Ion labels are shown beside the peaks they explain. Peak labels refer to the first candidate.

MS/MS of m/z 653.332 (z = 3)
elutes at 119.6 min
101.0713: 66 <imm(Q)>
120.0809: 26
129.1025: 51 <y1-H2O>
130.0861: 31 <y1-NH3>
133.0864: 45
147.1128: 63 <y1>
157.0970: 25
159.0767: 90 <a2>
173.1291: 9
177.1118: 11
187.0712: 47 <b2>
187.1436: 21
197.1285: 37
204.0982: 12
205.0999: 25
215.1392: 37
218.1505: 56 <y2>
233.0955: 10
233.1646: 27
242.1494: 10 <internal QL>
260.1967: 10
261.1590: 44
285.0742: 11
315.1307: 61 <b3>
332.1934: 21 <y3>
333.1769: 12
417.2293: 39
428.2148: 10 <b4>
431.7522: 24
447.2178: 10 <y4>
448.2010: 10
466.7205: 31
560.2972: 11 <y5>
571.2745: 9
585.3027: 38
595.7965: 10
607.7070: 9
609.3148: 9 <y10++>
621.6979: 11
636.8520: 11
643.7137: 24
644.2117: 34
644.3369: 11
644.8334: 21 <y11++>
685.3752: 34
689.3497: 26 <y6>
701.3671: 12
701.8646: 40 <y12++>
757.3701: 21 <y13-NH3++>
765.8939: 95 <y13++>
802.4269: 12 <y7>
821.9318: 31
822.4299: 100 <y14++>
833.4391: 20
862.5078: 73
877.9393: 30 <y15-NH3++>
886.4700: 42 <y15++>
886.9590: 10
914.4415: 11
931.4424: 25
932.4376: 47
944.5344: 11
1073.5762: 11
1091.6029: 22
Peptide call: DAQLQNARC[+57.0215]VLQ[+0.9840]IDNAK - 75%; alternatively DAQLQNARC[+57.0215]VLQIDN[+0.9840]AK - 20%
Organism: Homo sapiens

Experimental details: The sample under study is from Homo sapiens. Conditions of this sample: material: colorectal tissue, microdissected cells (FFPE); clinical group: adenoma. The proteins underwent trypsin digestion. Tandem mass spectra were obtained by HCD.